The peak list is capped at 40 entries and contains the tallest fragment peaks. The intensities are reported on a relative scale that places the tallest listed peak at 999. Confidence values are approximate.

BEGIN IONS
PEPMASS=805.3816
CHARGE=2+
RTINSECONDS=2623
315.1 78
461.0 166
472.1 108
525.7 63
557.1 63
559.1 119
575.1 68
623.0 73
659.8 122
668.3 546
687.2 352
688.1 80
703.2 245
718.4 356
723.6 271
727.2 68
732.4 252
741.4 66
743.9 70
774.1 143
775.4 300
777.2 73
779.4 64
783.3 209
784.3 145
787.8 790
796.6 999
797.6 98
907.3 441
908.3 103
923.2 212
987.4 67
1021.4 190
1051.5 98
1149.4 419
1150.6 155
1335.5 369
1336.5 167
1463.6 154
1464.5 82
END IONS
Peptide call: (tmt)-NQSQGYNQWQQ
Confidence: 0.99
Modifications: a TMT 6/10/11-plex tag on the N-terminus
Calculated mass: 1608.7484 Da
Error: +0.2 ppm
Share of listed intensity explained: 52%
Protein: Heterogeneous nuclear ribonucleoprotein U (HNRNPU, Q00839)
Position in protein: 797-807
Protein's organism: Homo sapiens
Precursor neutral mass: 1608.749 Da
Residues whose order the peaks leave open: N1-Q2, G5-Y6
Assigned peaks: 461.0 is y3, 472.1 is b2, 559.1 is b3, 687.2 is b4, 688.1 is b4 isotope, 703.2 is y5, 727.2 is b5-NH3, 796.6 is prec-H2O(2+), 907.3 is b6, 908.3 is b6 isotope, 923.2 is y7, 1021.4 is b7, 1051.5 is y8, 1149.4 is b8, 1335.5 is b9, 1336.5 is b9 isotope, 1463.6 is b10, 1464.5 is b10 isotope

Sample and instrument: This sample is of Homo sapiens origin. Recorded for this sample: strain: WM3918; material: melanoma cells; genotype: CRKL overexpression; extract: anti-V5 immunoprecipitation; multiplexed groups: V5-tagged CRKL bait (6 replicates) and untagged CRKL control (5 replicates). Peptides were produced with trypsin as the protease. Measured on Orbitrap Fusion Lumos (CID). Fragments were measured at unit resolution, so match them within 0.5 m/z.